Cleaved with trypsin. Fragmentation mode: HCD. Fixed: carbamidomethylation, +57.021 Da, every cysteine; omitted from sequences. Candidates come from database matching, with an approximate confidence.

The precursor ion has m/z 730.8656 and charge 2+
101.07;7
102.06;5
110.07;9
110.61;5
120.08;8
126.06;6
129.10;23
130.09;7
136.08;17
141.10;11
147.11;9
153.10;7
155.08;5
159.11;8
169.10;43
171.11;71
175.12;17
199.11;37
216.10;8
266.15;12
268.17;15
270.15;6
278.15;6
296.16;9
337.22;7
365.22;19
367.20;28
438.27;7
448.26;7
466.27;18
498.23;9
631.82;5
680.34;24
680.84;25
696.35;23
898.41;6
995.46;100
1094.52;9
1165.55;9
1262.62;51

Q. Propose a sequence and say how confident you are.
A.
1) TPPAVPSDFCTIR (very strong, 99%)

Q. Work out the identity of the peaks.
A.
mz,ion
995.46,y8
171.11,a2
1262.62,y11
169.10,internal PA
199.11,b2
367.20,b4
680.84,y12 2+ isotope
680.34,y12 2+
696.35,y5
365.22,internal PPAV
466.27,b5
175.12,y1
268.17,a3
266.15,internal PPA
141.10,internal PA-CO
498.23,y8 2+
296.16,b3
120.08,Imm-F
448.26,b5-H2O
438.27,a5
898.41,y7
278.15,b3-H2O
631.82,y11 2+

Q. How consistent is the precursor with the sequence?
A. By calculation the m/z is 730.8638, which means an error of +2.5 ppm.

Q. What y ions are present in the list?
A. y1, y5, y7, y8, y11 and y12.

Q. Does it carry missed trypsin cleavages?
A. Missed cleavages: none.

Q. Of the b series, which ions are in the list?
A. b2, b3, b4 and b5.